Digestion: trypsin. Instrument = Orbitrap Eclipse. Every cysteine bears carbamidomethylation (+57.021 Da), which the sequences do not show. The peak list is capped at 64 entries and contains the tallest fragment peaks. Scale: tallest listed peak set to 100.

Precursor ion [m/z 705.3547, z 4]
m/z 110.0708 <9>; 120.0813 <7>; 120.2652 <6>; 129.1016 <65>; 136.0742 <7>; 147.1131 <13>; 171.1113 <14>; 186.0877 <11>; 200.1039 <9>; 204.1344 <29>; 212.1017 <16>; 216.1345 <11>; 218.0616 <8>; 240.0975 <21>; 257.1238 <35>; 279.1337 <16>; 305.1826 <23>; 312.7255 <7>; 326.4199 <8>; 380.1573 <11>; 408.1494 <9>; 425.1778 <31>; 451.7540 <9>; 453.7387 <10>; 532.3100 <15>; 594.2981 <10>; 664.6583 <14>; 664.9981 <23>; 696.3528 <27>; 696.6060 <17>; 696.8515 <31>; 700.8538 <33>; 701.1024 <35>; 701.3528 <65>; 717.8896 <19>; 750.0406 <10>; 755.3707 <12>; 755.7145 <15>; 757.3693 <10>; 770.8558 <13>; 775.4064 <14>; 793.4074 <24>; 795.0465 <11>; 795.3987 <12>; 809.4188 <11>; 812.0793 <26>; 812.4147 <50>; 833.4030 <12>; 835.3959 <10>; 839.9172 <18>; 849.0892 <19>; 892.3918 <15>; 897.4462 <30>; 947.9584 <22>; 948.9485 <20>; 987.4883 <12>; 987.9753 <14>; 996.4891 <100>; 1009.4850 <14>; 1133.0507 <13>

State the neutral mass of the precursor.
(m/z − 1.00728) × 4 = 2817.390 Da.

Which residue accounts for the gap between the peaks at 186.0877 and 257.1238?
The gap comes to 71.0361. The residue that fits is alanine (A), residue mass 71.0371.

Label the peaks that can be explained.
129.1016 (y1-H2O) | 136.0742 (immonium Y) | 147.1131 (y1) | 171.1113 (int(GL)) | 186.0877 (b2) | 200.1039 (int(AQ)) | 204.1344 (y2) | 216.1345 (int(SK)) | 240.0975 (b3-NH3) | 257.1238 (b3) | 305.1826 (y3) | 425.1778 (b5-NH3) | 532.3100 (y5) | 594.2981 (b7-H2O) | 664.6583 (y18+++) | 664.9981 (y18+++ isotope) | 700.8538 (p-H2O++++) | 701.1024 (p-NH3++++) | 701.3528 (p-NH3++++ isotope) | 717.8896 (y13++) | 755.3707 (y21+++) | 775.4064 (y14++) | 812.0793 (y23+++) | 812.4147 (y23+++ isotope) | 839.9172 (y15++) | 897.4462 (y16++) | 947.9584 (y17++) | 987.4883 (y18-H2O++) | 987.9753 (y18-NH3++) | 996.4891 (y18++)

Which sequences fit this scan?
1. QGAQGLGSKPTDEDALNRYEGVNLTGK [0.99]

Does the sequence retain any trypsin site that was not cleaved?
It contains 1, located after R18.

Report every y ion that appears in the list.
y1, y2, y3, y5, y13, y14, y15, y16, y17, y18, y21 and y23.

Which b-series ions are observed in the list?
b2 and b3.

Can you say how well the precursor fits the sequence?
The expected m/z is 705.3546, making the error +0.1 ppm.